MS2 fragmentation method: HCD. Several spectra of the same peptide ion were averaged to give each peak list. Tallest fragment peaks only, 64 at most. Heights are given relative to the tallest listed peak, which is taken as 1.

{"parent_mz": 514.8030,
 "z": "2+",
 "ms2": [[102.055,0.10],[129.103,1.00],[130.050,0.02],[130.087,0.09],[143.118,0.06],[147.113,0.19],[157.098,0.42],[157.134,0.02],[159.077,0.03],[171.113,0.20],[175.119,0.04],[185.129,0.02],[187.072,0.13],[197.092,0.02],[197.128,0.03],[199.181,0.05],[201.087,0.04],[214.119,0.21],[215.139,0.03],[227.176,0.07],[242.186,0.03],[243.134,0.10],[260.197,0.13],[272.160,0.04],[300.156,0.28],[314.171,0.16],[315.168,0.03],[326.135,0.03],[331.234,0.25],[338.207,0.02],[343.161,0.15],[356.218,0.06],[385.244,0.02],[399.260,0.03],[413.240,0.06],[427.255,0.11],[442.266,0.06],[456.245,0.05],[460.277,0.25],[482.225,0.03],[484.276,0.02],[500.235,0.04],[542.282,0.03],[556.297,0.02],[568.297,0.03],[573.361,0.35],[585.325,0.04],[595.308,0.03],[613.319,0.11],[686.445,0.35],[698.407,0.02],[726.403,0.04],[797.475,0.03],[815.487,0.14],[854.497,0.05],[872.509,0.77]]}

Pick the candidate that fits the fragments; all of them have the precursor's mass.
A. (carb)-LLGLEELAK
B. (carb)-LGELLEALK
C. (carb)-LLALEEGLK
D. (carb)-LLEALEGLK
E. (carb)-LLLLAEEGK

Choice B ((carb)-LGELLEALK). Count of matched b and y ions: 5 for A, 12 for B, 4 for C, 4 for D and 3 for E.

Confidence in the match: 0.99
Labelled peaks:
102.055 → imm E
129.103 → a1
130.087 → y1-NH3
147.113 → y1
157.098 → b1
157.134 → int. AL-CO
159.077 → int. GE-CO
185.129 → int. AL
187.072 → int. GE
199.181 → int. LL-CO
201.087 → int. EA
214.119 → b2
215.139 → int. EL-CO
227.176 → int. LL
242.186 → y2-H2O
243.134 → int. EL
260.197 → y2
300.156 → int. GEL
314.171 → int. LEA
315.168 → a3
331.234 → y3
338.207 → int. ELL-H2O
343.161 → b3
356.218 → int. ELL
413.240 → int. GELL
427.255 → int. LLEA
442.266 → y4-H2O
456.245 → b4
460.277 → y4
573.361 → y5
686.445 → y6
797.475 → y7-H2O
815.487 → y7
854.497 → y8-H2O
872.509 → y8